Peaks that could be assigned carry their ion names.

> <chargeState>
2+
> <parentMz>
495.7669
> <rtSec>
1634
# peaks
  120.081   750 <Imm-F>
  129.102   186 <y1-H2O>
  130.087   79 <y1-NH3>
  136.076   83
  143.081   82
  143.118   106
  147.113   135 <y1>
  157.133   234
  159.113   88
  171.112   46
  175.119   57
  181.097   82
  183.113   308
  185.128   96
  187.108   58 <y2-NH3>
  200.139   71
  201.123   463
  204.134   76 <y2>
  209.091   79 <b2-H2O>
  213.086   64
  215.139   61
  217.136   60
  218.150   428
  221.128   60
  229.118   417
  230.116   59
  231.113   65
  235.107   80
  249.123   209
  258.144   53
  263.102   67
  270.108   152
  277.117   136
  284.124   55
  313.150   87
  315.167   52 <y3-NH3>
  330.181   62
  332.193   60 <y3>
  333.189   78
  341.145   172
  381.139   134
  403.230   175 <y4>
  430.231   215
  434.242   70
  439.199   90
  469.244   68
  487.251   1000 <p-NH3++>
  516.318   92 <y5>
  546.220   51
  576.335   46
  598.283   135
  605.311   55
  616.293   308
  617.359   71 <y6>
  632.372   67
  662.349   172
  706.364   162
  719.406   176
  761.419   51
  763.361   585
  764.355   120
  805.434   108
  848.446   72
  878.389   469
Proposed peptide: EPFTIAQGK 85%; another sequence or form 15%
PTMs: none | Formula: C45H71N11O14 | Precursor error: +1.1 ppm | Explained intensity: 28% | Measured neutral mass: 989.519 Da | Stretches of unproven order: E1-F3

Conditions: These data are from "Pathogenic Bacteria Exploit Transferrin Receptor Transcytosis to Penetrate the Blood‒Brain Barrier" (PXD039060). The sample is from Homo sapiens. The sample: strain: HBMEC (human brain microvascular endothelial cells). Digestion: trypsin. Acquisition: HCD on Q Exactive HF.